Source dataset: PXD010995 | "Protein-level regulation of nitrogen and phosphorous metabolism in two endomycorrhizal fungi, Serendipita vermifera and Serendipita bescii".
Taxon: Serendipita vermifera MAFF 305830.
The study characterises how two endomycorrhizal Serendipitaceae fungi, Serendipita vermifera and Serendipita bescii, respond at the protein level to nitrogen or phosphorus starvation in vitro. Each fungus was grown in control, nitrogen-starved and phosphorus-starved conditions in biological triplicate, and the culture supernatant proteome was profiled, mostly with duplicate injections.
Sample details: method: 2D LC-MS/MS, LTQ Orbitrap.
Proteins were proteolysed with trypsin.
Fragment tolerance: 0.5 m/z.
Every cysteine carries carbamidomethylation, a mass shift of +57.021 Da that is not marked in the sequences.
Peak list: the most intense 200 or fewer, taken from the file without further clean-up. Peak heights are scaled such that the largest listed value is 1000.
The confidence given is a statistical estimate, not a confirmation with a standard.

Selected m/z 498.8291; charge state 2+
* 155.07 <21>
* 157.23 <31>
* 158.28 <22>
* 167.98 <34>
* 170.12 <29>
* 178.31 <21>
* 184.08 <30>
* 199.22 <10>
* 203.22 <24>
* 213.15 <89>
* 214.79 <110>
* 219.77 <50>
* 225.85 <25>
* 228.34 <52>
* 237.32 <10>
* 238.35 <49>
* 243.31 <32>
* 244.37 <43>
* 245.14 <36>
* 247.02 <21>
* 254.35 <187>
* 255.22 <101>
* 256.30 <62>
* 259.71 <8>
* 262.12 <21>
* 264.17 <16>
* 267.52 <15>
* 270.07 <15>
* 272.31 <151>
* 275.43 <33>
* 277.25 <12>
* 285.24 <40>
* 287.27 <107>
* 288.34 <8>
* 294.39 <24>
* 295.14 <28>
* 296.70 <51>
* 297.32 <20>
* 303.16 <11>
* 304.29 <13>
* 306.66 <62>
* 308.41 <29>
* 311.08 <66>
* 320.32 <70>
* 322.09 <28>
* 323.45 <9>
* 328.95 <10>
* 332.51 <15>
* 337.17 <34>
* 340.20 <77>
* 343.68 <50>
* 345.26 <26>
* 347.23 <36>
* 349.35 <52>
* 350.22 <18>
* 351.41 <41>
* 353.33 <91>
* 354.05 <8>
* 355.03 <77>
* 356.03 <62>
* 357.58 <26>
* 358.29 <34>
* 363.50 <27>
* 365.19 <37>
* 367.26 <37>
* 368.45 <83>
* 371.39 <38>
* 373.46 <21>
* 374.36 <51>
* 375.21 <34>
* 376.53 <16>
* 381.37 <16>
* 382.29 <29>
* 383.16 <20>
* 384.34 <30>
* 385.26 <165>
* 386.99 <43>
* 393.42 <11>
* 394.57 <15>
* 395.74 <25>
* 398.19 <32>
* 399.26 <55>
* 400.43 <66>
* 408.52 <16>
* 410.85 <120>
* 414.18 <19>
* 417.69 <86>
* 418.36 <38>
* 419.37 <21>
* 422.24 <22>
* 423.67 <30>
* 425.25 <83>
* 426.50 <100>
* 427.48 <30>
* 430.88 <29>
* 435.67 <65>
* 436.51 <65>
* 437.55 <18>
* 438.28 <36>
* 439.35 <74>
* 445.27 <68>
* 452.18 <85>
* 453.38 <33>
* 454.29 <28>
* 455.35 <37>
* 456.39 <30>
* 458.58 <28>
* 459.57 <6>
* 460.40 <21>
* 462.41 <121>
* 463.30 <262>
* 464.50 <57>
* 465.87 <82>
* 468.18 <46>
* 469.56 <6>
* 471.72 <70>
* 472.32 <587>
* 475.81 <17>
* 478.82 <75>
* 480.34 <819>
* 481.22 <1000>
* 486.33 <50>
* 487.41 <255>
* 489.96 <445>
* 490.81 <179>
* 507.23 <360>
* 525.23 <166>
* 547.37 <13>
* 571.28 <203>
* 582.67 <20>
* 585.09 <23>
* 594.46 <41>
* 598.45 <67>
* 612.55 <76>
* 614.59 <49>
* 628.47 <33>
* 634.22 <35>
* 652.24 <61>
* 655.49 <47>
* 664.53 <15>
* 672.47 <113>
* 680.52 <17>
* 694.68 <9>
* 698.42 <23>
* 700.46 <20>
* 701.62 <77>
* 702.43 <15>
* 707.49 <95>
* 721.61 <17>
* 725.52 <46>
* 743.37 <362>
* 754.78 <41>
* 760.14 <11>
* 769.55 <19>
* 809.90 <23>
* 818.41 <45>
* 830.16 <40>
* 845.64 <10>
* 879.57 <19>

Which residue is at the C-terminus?
R, arginine.

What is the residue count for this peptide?
8 residues in total.

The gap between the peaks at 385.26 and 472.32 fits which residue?
The distance between the peaks is 87.06, which fits the residue mass of serine (S), 87.03.

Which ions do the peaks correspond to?
272.31 y(2); 384.34 a(3); 385.26 y(3); 472.32 y(4); 489.96 parent-H2O 2+; 507.23 b(4)-H2O; 525.23 b(4); 707.49 b(6)-H2O; 725.52 b(6)

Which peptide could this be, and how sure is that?
VRRLSIPR
Certainty: very likely, 90%
Next best: n/a

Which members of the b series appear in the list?
b4 and b6.

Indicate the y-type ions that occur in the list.
y2, y3 and y4.